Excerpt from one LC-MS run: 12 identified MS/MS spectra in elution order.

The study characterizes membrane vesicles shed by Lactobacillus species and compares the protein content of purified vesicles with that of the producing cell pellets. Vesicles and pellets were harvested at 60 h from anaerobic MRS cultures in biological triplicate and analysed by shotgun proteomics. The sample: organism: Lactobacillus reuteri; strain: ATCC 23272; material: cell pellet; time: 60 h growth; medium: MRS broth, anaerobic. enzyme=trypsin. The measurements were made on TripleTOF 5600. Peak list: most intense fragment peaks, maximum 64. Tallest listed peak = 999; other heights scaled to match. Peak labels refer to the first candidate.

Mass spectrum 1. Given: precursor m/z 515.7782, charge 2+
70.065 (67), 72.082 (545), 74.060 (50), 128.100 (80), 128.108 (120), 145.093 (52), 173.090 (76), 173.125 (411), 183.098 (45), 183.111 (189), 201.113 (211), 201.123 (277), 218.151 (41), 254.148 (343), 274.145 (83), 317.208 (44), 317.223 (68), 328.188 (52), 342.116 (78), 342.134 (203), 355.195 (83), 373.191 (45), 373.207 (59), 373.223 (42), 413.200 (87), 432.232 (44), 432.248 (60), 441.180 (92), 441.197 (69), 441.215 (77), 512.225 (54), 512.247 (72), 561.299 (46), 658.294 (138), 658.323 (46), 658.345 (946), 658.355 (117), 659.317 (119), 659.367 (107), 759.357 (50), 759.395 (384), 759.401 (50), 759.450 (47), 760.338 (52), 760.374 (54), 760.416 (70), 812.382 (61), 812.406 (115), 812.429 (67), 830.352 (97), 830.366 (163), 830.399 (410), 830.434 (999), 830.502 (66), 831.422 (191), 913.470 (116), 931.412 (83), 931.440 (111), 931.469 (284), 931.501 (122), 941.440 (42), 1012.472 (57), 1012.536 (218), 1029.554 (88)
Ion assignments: 70.065: immonium P, 72.082: immonium V, 74.060: immonium T, 173.090: int(TA), 173.125: a2, 183.111: b2-H2O, 201.123: b2, 218.151: y2, 254.148: b3-H2O, 274.145: int(TAT), 317.223: y3, 342.134: int(PED), 355.195: b4-H2O, 373.207: b4, 432.248: y4, 441.197: int(PEDV), 561.299: y5, 658.345: y6, 759.395: y7, 812.406: y8-H2O, 830.434: y8, 913.470: y9-H2O, 931.469: y9
Best candidate: VTATPEDVAK
Confidence: near certain
Modified residues: none
Error: +7.4 ppm
Matched intensity: 59%
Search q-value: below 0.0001

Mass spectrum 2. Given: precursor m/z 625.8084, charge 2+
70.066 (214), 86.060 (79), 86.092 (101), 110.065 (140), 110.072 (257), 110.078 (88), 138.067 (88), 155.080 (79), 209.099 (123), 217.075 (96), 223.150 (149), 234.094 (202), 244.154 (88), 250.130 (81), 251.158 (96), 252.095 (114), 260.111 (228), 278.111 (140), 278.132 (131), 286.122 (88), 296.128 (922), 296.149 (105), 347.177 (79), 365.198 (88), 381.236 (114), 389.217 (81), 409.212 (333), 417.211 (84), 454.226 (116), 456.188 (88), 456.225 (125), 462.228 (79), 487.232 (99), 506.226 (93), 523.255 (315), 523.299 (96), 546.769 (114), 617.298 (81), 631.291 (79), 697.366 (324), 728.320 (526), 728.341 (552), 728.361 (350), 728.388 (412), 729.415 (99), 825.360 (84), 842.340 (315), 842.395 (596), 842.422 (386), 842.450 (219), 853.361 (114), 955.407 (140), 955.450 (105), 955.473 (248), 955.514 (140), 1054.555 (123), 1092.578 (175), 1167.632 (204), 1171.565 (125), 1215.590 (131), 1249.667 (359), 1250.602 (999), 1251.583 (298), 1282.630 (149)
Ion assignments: 70.066: immonium P, 86.092: immonium L/I, 110.072: immonium H, 278.132: b3-H2O, 296.128: b3, 409.212: b4, 506.226: b5-NH3, 523.255: b5, 546.769: y10^2, 617.298: prec-NH3^2, 631.291: y6, 728.361: y7, 825.360: y8-NH3, 842.422: y8, 955.514: y9, 1092.578: y10, 1250.602: prec
Best candidate: GTHINPGENVGR
Confidence: very likely
Modified residues: none
Error: -11.3 ppm
Matched intensity: 37%
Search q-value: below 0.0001

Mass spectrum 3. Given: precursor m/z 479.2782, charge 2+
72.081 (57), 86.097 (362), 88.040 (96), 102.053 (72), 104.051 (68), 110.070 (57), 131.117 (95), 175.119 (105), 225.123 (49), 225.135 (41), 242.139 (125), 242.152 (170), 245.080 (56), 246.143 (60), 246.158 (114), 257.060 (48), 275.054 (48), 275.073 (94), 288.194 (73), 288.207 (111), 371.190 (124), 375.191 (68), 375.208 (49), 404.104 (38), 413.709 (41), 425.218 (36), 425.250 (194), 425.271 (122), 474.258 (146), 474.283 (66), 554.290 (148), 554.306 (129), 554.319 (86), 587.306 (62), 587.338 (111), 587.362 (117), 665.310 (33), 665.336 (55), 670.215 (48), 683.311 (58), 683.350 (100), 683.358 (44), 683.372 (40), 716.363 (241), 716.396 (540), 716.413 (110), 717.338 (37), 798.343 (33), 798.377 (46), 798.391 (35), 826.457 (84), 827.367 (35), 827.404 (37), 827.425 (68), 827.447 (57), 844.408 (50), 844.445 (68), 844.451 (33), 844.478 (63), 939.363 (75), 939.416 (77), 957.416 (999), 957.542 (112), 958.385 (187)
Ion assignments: 72.081: immonium V, 86.097: immonium L/I, 102.053: immonium E, 175.119: y1, 225.123: b2-NH3, 242.152: b2, 246.158: y2, 371.190: b3, 375.191: y3, 413.709: y7-H2O^2, 474.258: y4, 587.362: y5, 716.396: y6, 826.457: y7-H2O, 827.425: y7-NH3, 844.451: y7, 957.542: prec
Best candidate: IQEIVEAR
Confidence: near certain
Modified residues: none
Error: +13.3 ppm
Matched intensity: 33%
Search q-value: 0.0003

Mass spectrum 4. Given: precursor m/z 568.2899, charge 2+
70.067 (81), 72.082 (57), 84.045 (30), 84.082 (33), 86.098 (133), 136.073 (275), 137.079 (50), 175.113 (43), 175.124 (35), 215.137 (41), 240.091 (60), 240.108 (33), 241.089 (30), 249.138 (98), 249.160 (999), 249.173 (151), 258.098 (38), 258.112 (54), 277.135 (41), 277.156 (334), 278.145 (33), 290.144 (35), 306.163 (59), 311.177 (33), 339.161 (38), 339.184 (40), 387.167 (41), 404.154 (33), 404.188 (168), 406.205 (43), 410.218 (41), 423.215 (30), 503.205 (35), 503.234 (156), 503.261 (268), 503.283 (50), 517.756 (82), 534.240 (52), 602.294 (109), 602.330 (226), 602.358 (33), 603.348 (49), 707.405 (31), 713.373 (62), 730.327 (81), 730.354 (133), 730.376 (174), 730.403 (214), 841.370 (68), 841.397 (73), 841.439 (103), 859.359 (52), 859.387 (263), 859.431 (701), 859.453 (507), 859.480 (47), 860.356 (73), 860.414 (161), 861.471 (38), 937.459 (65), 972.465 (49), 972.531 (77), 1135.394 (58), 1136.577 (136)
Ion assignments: 72.082: immonium V, 84.045: immonium E-H2O, 86.098: immonium L/I, 136.073: immonium Y, 137.079: immonium Y iso1, 175.124: y1, 249.160: a2, 258.112: int(EQ), 277.156: b2, 290.144: y2, 387.167: y3-NH3, 404.188: y3, 406.205: b3, 503.261: y4, 534.240: b4, 602.330: y5, 713.373: y6-NH3, 730.376: y6, 841.397: y7-H2O, 859.431: y7, 972.531: y8
Best candidate: YIEQVVNDR
Confidence: near certain
Modified residues: none
Error: -1.5 ppm
Matched intensity: 52%
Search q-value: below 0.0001

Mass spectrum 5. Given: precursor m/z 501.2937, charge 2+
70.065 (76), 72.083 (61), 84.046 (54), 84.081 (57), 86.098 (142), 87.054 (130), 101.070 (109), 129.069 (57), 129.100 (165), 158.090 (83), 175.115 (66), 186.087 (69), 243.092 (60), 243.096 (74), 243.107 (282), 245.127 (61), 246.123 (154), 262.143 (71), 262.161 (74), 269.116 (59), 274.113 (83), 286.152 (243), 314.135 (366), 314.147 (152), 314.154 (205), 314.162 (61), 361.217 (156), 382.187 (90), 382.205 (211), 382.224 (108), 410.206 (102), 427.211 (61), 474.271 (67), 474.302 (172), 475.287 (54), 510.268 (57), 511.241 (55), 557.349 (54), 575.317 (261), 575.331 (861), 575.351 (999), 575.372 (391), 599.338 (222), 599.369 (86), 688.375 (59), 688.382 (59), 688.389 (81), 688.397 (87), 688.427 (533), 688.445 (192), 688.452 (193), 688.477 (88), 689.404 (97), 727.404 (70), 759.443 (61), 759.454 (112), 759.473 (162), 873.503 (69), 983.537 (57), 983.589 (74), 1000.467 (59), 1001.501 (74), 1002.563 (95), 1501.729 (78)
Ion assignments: 72.083: immonium V, 86.098: immonium L/I, 87.054: immonium N, 101.070: a2, 129.069: b2, 158.090: y1-NH3, 175.115: y1, 243.107: b3, 245.127: y2-NH3, 262.143: y2, 286.152: a4, 314.147: b4, 361.217: y3, 410.206: b5-NH3, 427.211: b5, 474.302: y4, 510.268: b6-H2O, 511.241: b6-NH3, 557.349: y5-H2O, 575.351: y5, 688.427: y6, 759.473: y7, 873.503: y8
Best candidate: GANAITIVSR
Confidence: near certain
Modified residues: none
Error: +6.3 ppm
Matched intensity: 42%
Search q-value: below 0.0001

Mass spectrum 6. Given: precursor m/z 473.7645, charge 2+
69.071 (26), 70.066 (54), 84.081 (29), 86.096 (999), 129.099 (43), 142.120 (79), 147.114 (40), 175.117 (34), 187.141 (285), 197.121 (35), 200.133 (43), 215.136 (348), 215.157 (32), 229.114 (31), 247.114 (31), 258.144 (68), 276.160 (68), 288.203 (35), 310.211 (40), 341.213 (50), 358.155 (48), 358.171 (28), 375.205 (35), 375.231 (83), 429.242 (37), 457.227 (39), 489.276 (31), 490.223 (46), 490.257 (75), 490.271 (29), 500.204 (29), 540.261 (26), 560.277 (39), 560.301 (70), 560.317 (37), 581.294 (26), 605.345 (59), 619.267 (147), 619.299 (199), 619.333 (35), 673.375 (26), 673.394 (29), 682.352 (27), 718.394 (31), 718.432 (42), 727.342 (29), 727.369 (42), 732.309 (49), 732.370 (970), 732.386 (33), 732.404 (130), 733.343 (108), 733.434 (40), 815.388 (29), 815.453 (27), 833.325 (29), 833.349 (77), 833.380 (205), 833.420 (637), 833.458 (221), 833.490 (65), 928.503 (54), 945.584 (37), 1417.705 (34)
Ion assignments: 84.081: immonium K-NH3, 86.096: immonium L/I, 147.114: y1, 187.141: a2, 197.121: b2-H2O, 215.136: b2, 258.144: y2-H2O, 276.160: y2, 310.211: b3-H2O, 358.171: y6-NH3^2, 375.231: y3, 457.227: int(LEDV), 490.257: y4, 619.299: y5, 732.370: y6, 815.388: y7-H2O, 833.420: y7
Best candidate: ITLEDVEK
Confidence: near certain
Modified residues: none
Error: +13.3 ppm
Matched intensity: 61%
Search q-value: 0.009

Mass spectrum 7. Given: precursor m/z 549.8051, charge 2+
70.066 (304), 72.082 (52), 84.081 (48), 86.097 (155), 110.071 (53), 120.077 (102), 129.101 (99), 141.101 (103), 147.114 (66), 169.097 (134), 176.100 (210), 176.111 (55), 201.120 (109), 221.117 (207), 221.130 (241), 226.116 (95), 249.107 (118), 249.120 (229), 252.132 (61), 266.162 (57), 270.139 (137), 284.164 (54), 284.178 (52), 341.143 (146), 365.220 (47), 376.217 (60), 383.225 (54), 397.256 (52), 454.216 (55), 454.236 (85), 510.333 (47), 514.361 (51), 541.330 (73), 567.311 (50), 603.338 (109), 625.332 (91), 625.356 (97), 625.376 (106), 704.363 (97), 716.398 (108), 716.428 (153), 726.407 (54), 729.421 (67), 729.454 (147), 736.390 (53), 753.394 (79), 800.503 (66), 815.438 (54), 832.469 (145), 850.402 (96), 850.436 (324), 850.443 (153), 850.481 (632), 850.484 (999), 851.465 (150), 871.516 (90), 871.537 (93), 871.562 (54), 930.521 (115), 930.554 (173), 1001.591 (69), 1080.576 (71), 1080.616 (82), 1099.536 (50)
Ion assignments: 70.066: immonium P, 84.081: immonium K-NH3, 86.097: immonium L/I, 110.071: immonium H, 120.077: a1, 129.101: y1-H2O, 147.114: y1, 221.130: a2, 249.120: b2, 266.162: y2-H2O, 284.178: y2, 341.143: int(PQD), 397.256: y3, 454.236: int(PQDI), 510.333: y4, 567.311: int(PQDIL), 625.376: y5, 736.390: y6-NH3, 815.438: b7, 832.469: y7-H2O, 850.481: y7
Best candidate: FTPQDILHK
Confidence: near certain
Modified residues: none
Error: +7.9 ppm
Matched intensity: 35%
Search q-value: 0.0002

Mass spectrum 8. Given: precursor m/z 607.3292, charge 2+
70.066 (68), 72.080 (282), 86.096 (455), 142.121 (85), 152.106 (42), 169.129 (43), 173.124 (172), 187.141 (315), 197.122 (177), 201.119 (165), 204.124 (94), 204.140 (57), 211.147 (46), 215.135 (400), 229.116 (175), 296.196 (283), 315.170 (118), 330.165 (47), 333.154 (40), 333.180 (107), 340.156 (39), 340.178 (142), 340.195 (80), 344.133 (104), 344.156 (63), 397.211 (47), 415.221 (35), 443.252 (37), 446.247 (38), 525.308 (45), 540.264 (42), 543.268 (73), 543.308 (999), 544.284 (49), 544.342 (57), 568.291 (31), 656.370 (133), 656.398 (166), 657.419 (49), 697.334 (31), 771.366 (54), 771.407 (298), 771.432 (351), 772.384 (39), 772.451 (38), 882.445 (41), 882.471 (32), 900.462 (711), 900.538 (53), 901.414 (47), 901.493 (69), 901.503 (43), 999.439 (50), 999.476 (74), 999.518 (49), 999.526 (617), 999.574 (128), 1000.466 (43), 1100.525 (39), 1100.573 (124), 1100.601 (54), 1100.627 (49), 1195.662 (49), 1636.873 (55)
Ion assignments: 70.066: immonium P, 72.080: immonium V, 86.096: immonium L/I, 173.124: int(TV-CO), 187.141: a2, 197.122: b2-H2O, 201.119: int(TV), 204.140: y2, 211.147: int(LP), 215.135: b2, 229.116: int(VE), 296.196: b3-H2O, 315.170: y3-H2O, 330.165: int(TVE), 333.180: y3, 397.211: int(PLEG), 443.252: b4, 446.247: y4, 525.308: y5-H2O, 540.264: b5-H2O, 543.308: y5, 656.398: y6, 771.432: y7, 882.445: y8-H2O, 900.462: y8, 999.526: y9, 1100.573: y10
Best candidate: LTVEDLPLEGK
Confidence: near certain
Modified residues: none
Error: -13.4 ppm
Matched intensity: 71%
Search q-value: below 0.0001

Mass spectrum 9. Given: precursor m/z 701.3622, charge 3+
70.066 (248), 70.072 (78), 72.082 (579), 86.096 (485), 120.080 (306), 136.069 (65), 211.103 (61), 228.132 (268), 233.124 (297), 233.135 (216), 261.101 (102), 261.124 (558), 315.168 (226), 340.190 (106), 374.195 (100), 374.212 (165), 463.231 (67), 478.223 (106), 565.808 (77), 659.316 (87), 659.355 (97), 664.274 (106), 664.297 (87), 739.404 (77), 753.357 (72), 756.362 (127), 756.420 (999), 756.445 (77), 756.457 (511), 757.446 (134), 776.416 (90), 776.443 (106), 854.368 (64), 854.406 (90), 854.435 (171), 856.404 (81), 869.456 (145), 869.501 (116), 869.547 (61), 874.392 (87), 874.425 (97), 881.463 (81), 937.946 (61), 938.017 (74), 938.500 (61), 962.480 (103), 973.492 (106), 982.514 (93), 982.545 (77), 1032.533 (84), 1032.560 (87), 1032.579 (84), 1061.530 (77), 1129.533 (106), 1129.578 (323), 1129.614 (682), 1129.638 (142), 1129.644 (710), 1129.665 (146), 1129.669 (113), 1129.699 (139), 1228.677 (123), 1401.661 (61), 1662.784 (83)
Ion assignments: 70.066: immonium P, 72.082: immonium V, 86.096: immonium L/I, 315.168: b3, 340.190: int(LPE), 478.223: b4, 659.355: y5, 664.297: b6, 739.404: y6-NH3, 756.420: y6, 856.404: b8-H2O, 869.501: y7, 874.425: b8, 973.492: b9, 1032.579: y8, 1129.614: y9, 1228.677: y10
Best candidate: NSLYADPLVPYLPELIER
Confidence: very likely
Modified residues: none
Error: -21.3 ppm
Matched intensity: 38%
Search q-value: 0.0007

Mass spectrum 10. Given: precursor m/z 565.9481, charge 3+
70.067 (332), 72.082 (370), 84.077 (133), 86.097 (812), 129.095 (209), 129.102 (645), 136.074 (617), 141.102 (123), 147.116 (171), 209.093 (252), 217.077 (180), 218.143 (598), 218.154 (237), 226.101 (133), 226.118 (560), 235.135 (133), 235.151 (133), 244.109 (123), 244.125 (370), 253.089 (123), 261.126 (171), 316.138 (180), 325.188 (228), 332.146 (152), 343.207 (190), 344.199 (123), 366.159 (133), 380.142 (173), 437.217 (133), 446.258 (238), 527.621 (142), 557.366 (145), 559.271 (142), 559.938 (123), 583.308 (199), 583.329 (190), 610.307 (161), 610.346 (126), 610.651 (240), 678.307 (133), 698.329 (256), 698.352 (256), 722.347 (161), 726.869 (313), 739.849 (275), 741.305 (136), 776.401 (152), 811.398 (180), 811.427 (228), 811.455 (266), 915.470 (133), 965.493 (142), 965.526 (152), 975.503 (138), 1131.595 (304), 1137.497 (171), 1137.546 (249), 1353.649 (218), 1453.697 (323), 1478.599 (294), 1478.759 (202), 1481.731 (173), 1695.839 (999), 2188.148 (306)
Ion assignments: 72.082: immonium V, 86.097: immonium L/I, 129.102: y1-H2O, 136.074: immonium Y, 147.116: y1, 218.154: y2, 226.118: b2-H2O, 244.125: b2, 316.138: y3-NH3, 325.188: b3-H2O, 343.207: b3, 437.217: int(HLDA), 446.258: y4, 559.271: b5, 559.938: prec-H2O^3, 583.329: y5, 698.352: y6, 722.347: b6, 726.869: y12^2, 739.849: b12^2, 811.427: y7, 1137.546: y9, 1353.649: y11, 1695.839: prec
Best candidate: DKVTDYYLDHLDAK
Confidence: near certain
Modified residues: none
Error: +4.3 ppm
Matched intensity: 51%
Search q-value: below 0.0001

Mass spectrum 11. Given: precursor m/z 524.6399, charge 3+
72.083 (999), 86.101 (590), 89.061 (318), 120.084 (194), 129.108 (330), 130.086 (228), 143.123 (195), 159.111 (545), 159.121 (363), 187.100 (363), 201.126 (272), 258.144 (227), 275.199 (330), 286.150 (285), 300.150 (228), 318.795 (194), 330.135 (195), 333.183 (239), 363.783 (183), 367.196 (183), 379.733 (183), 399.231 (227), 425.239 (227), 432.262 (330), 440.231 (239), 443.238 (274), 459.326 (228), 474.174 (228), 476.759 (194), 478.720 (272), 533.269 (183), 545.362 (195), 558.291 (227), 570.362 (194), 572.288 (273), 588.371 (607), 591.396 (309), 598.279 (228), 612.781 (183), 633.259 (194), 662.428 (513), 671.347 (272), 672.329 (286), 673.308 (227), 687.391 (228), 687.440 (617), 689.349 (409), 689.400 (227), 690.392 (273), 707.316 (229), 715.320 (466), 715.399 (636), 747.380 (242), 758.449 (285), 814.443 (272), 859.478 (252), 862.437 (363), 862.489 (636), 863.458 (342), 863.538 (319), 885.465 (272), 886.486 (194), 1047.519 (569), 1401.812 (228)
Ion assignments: 72.083: immonium V, 130.086: y1-NH3, 143.123: a2, 258.144: a3, 275.199: y2, 286.150: b3, 300.150: int(EVA), 379.733: y7^2, 443.238: b9^2, 459.326: y4, 570.362: y5-H2O, 588.371: y5, 687.440: y6, 758.449: y7, 814.443: b8, 885.465: b9, 1401.812: y13
Best candidate: GIDKATEVAVEALKK
Confidence: near certain
Modified residues: none
Error: +3.1 ppm
Matched intensity: 29%
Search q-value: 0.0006

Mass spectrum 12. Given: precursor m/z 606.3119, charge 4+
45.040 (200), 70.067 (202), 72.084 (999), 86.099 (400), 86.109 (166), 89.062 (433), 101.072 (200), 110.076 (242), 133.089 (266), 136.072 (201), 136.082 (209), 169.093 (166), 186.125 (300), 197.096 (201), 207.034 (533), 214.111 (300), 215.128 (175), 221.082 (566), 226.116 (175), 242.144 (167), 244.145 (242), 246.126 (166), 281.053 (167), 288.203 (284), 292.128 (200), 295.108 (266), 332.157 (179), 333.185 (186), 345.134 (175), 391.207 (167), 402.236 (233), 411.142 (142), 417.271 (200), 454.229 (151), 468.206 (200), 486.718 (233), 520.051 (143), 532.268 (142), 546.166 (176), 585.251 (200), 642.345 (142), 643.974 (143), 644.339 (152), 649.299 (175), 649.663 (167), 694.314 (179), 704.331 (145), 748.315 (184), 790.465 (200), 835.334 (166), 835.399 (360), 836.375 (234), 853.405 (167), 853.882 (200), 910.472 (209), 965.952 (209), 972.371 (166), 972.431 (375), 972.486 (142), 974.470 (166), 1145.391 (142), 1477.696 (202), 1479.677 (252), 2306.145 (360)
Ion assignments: 86.099: immonium L/I, 101.072: immonium Q, 186.125: a2, 197.096: b2-NH3, 214.111: b2, 288.203: y2, 486.718: y8^2, 532.268: y4, 649.663: y16^3, 835.399: y7, 853.405: y14^2, 972.431: y8, 1477.696: y12, 2306.145: y19-NH3
Best candidate: VNVYQILDKDYVHSSEDELR
Confidence: very likely
Modified residues: none
Error: +15.4 ppm
Matched intensity: 25%
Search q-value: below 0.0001